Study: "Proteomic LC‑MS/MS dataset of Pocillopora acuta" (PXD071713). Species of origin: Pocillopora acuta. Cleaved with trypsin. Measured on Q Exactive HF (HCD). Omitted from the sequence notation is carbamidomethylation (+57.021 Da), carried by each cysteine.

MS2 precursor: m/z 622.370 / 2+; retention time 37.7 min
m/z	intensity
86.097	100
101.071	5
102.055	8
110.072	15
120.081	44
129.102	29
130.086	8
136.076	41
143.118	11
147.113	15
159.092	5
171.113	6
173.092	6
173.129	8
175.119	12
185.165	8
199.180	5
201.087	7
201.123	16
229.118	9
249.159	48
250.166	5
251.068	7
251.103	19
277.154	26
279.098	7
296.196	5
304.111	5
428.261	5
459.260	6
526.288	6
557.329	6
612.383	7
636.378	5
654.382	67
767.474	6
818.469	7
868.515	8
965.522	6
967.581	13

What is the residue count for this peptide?
Residue count: 11.

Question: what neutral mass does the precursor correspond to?
1242.725 Da, i.e. (m/z − 1.00728) × 2.

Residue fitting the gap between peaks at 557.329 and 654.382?
Peak-to-peak difference 97.053; matches proline (P), residue mass 97.053.

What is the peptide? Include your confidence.
YIVTIPPLAEK
Posterior probability: 99%

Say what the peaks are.
imm(L/I) (86.097); y6 (654.382); a2 (249.159); imm(Y) (136.076); y1-H2O (129.102); b2 (277.154); int VT (201.123); y1 (147.113); y9 (967.581); y8 (868.515); imm(E) (102.055); y1-NH3 (130.086); int VT-CO (173.129); int AE (201.087); b4-H2O (459.260); int AE-CO (173.092); y5 (557.329)

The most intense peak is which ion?
m/z 86.097 is due to imm(L/I), that is, the immonium ion of leucine or isoleucine.

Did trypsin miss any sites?
No site was missed.

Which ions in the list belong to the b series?
b2.

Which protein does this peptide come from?
Luciferin 4-monooxygenase (pdam_00002888, A0A3M6U8R7, Pocillopora damicornis), residues 118 to 128.